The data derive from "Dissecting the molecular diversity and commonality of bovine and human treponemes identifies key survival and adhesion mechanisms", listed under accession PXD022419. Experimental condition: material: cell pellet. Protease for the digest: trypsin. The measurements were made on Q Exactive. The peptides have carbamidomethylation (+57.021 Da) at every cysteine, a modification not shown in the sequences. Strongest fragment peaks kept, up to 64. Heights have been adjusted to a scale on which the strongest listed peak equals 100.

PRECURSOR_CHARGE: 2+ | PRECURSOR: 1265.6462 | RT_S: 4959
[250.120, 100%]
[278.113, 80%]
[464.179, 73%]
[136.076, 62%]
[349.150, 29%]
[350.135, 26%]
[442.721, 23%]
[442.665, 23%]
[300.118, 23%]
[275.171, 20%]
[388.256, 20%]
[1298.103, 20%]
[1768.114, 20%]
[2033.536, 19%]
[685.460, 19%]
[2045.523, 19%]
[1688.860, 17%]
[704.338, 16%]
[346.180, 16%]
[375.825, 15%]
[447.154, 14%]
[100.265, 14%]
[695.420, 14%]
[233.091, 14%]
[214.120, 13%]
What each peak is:
275.17 y2 +QK
388.26 y3 +L
685.46 y6 +LAI
278.11 b2 +NY
349.15 b3 +A
464.18 b4 +D
447.15 b4-17
250.12 a2
300.12 int. DPS
350.14 int. YAD
136.08 imm. Y
Leading candidate: NYADVYTVTDPSDYAAVLAILQK (90%)
Formula: C115H176N26O38
Precursor mass error: +5.5 ppm
Cleavages seen: 6 of 22
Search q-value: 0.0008
Residues whose order the peaks leave open: N1-Y2, V5-V17, L18-I20, Q22-K23